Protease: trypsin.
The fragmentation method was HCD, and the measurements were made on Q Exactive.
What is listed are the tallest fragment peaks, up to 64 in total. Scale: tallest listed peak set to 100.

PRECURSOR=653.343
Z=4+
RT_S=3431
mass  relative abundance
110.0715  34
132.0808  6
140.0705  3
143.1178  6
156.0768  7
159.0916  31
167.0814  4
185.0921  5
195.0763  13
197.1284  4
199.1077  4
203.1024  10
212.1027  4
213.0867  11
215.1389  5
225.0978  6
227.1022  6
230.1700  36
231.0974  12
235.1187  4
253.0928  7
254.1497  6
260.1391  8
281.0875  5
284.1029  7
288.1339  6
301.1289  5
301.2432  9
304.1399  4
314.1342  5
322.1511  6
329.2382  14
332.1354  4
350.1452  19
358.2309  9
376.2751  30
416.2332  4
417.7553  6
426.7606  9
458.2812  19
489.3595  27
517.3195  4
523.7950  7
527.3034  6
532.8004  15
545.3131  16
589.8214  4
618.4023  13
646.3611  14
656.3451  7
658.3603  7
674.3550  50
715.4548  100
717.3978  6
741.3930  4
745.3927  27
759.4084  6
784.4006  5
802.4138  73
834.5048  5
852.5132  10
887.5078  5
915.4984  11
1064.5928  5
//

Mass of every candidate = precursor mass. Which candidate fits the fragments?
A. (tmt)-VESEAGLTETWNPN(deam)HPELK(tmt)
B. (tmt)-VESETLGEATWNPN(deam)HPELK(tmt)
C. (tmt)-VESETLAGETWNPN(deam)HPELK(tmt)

Choice A, (tmt)-VESEAGLTETWNPN(deam)HPELK(tmt).

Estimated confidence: 0.95
Peak assignments:
| m/z | ion |
|---|---|
| 110.0715 | immonium H |
| 159.0916 | immonium W |
| 185.0921 | internal PN(deam)-CO |
| 197.1284 | internal LT-H2O |
| 199.1077 | internal PE-CO |
| 203.1024 | internal TE-CO |
| 212.1027 | internal NP |
| 213.0867 | internal PN(deam) |
| 215.1389 | internal LT |
| 225.0978 | internal N(deam)H-CO |
| 227.1022 | internal PE |
| 230.1700 | intact tag |
| 231.0974 | internal TE |
| 235.1187 | internal HP |
| 253.0928 | internal N(deam)H |
| 260.1391 | internal TW-CO |
| 288.1339 | internal TW |
| 301.1289 | internal WN |
| 301.2432 | a1 |
| 329.2382 | b1 |
| 350.1452 | internal PN(deam)H |
| 358.2309 | y4^2 |
| 376.2751 | y1 |
| 417.7553 | y5-H2O^2 |
| 426.7606 | y5^2 |
| 458.2812 | b2 |
| 489.3595 | y2 |
| 517.3195 | a3 |
| 523.7950 | y7-H2O^2 |
| 527.3034 | b3-H2O |
| 532.8004 | y7^2 |
| 545.3131 | b3 |
| 589.8214 | y8^2 |
| 618.4023 | y3 |
| 646.3611 | a4 |
| 656.3451 | b4-H2O |
| 674.3550 | b4 |
| 715.4548 | y4 |
| 717.3978 | a5 |
| 745.3927 | b5 |
| 784.4006 | b6-H2O |
| 802.4138 | b6 |
| 834.5048 | y5-H2O |
| 852.5132 | y5 |
| 887.5078 | a7 |
| 915.4984 | b7 |
| 1064.5928 | y7 |